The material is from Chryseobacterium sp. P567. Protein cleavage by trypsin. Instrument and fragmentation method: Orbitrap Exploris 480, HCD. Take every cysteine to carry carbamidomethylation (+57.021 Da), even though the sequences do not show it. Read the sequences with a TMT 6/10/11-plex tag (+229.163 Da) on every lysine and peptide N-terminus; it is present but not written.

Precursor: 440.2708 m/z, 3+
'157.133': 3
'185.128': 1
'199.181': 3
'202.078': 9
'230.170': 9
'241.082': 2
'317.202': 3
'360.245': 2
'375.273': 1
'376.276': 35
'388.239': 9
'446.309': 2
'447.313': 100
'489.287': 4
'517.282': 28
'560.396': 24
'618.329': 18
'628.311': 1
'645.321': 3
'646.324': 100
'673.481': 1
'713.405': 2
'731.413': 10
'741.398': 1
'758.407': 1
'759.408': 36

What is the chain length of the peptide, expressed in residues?
It has 8 residues.

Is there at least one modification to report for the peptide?
No modifications to list.

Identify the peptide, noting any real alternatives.
SAEELIAK
Posterior probability: 0.99

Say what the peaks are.
y_2	447.313
b_4	646.324
b_5	759.408
y_1	376.276
b_3	517.282
y_3	560.396
a_4	618.329
a_5	731.413
whole tag	230.170
b_2	388.239
a_3	489.287
b_1	317.202
int. IA-CO	157.133
a_2	360.245
int. IA	185.128
y_4	673.481
b_4-H2O	628.311
b_5-H2O	741.398

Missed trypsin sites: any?
Count: 0.